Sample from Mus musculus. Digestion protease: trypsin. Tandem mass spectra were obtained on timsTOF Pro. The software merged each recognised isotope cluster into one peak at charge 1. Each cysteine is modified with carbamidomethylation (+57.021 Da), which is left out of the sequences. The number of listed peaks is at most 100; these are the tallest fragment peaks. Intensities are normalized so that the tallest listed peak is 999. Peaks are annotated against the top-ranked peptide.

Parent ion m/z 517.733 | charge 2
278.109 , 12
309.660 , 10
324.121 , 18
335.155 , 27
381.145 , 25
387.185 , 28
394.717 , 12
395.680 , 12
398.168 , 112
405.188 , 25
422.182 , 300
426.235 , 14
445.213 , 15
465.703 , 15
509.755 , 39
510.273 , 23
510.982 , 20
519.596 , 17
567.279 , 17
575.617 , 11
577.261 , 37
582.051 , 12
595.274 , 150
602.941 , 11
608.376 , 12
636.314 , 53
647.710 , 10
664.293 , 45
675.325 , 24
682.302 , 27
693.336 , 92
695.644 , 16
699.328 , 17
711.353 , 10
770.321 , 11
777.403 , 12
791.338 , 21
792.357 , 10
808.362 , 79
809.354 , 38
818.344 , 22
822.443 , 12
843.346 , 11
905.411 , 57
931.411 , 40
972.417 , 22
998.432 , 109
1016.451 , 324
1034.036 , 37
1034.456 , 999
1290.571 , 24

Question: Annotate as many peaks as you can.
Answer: [(422.18, "y3+ +SCR"), (636.31, "y4+ +K(+86.04)"), (693.34, "y5+ +G"), (808.36, "y6+ +D"), (905.41, "y7+ +P"), (675.33, "y5-H2O+"), (791.34, "y6-NH3+"), (395.68, "y6-H2O++"), (324.12, "b3-H2O+"), (381.15, "b4-H2O+"), (595.27, "b5-H2O+"), (682.30, "b6-H2O+"), (1034.46, "precursor+"), (387.19, "int(DGK(+86.04))")]

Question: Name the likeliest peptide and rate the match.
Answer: EPDGK(+86.04)SCR
Estimated confidence: 0.90

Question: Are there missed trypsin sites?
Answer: No, none.

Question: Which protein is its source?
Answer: Low-density lipoprotein receptor-related protein 2 (Lrp2, A2ARV4), residues 3187 to 3194.